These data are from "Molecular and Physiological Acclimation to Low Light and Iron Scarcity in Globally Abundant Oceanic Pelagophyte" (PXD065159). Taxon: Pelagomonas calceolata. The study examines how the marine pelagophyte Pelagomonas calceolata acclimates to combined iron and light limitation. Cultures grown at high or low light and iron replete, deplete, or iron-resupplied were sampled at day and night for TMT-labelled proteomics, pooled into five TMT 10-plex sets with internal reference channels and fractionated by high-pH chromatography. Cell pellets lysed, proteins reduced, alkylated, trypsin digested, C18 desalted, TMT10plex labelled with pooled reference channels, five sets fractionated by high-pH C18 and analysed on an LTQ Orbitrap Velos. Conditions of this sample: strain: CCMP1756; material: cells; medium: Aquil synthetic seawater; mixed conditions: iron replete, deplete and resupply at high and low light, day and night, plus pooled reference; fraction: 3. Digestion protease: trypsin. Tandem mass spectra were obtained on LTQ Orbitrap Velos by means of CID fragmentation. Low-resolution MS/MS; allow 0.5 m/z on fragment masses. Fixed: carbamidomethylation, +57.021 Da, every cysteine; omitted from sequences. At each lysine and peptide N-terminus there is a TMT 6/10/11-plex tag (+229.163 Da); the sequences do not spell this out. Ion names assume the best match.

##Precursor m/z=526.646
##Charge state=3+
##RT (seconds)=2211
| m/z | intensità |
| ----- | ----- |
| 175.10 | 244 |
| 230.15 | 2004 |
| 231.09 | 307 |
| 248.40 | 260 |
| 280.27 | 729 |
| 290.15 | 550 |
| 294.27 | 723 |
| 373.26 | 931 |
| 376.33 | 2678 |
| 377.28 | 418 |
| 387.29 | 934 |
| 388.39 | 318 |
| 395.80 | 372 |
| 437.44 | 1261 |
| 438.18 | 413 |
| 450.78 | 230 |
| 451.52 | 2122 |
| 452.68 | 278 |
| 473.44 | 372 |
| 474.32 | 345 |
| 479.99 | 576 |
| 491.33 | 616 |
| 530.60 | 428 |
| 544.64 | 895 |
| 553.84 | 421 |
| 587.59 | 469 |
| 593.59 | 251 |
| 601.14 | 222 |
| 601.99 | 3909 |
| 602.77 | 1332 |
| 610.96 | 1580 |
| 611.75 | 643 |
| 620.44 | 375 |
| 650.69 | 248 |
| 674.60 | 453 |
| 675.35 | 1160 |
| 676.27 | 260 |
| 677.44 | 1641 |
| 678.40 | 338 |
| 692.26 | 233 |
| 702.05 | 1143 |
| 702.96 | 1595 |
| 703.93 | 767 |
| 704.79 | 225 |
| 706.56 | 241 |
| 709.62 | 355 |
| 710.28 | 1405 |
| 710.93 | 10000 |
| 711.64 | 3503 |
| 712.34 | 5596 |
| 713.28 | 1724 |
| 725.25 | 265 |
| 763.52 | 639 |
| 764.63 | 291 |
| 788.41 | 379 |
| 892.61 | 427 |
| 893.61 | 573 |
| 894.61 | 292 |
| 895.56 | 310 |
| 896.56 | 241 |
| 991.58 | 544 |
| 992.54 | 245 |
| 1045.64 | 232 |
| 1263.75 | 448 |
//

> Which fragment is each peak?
{"294.27": "b1^2+", "376.33": "y1", "377.28": "y1 isotope", "387.29": "b2^2+", "451.52": "b3^2+", "479.99": "b4^2+", "491.33": "y2", "544.64": "b5^2+", "587.59": "b1", "601.99": "b6^2+", "620.44": "y3", "677.44": "y4", "678.40": "y4 isotope", "991.58": "y6", "992.54": "y6 isotope"}

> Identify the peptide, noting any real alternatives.
  KWQGEDK: 99%

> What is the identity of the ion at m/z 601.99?
The ion b6^2+ gives the peak at m/z 601.99; it corresponds to the first 6 residues (KWQGED), charge 2+.

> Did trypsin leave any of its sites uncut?
It contains 1, located after K1.